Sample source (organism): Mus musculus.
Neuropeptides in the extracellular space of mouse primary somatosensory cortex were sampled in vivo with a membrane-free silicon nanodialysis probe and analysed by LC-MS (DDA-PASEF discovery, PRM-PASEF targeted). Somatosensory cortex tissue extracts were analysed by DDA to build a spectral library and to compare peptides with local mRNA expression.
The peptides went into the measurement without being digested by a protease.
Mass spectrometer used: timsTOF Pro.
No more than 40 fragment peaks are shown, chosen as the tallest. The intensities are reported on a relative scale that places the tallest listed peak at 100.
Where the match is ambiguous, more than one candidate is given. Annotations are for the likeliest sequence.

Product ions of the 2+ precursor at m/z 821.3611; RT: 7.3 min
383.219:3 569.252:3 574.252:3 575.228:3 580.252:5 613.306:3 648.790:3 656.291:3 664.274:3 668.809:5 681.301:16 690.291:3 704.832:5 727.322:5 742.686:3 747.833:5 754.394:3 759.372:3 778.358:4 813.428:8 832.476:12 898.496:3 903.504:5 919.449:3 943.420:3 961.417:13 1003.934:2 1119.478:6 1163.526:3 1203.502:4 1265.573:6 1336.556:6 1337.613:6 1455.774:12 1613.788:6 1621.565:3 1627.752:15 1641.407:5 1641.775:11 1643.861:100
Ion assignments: b11++ at 569.25 | y7-H2O at 574.25 | b5 at 580.25 | b6-NH3 at 664.27 | b14++ at 668.81 | b6 at 681.30 | b16++ at 747.83 | b7 at 778.36 | y11-H2O at 943.42 | y11 at 961.42 | b11-H2O at 1119.48 | b13 at 1265.57
Candidate sequences:
- CQGKYTPSGQSGAAASE | 90%
Chemical formula: C66H104N20O27S
Monoisotopic mass: 1640.7100 Da
Matched intensity: 23%
Species: Mus musculus
Precursor neutral mass: 1640.708 Da